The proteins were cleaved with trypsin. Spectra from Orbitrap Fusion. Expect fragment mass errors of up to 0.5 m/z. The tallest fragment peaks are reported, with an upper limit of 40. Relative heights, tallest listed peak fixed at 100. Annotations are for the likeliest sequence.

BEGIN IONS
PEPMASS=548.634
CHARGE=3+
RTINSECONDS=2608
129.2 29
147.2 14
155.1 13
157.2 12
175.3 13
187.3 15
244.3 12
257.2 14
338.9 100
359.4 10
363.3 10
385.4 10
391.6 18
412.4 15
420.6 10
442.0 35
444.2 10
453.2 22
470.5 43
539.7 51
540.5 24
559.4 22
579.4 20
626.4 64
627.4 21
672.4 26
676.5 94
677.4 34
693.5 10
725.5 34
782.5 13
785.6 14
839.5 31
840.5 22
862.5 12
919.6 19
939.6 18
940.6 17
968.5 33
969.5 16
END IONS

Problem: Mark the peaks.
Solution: 129.2 -> a1; 157.2 -> b3 2+ or y1-H2O; 175.3 -> y1; 338.9 -> y6 2+; 359.4 -> y3; 363.3 -> b7 2+; 391.6 -> b8 2+; 412.4 -> b4; 420.6 -> b9 2+; 579.4 -> y5; 626.4 -> b6; 627.4 -> b6 isotope; 676.5 -> y6; 677.4 -> y6 isotope; 725.5 -> b7; 782.5 -> b8; 839.5 -> b9; 862.5 -> y8; 919.6 -> y9; 968.5 -> b10; 969.5 -> b10 isotope

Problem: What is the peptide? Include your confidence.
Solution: RGVVVDVGGEPGYAIR
ID confidence: 99%
Alternatives: none found

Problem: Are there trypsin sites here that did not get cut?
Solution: It contains 1, located after R1.

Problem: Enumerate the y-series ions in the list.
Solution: y1, y3, y5, y6, y8 and y9.

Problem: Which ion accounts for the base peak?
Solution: The ion observed at m/z 338.9 is y6 2+. It represents the last 6 residues (PGYAIR), charge 2+.

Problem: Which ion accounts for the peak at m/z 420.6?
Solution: It is b9 2+ at m/z 420.6: the first 9 residues (RGVVVDVGG), charge 2+.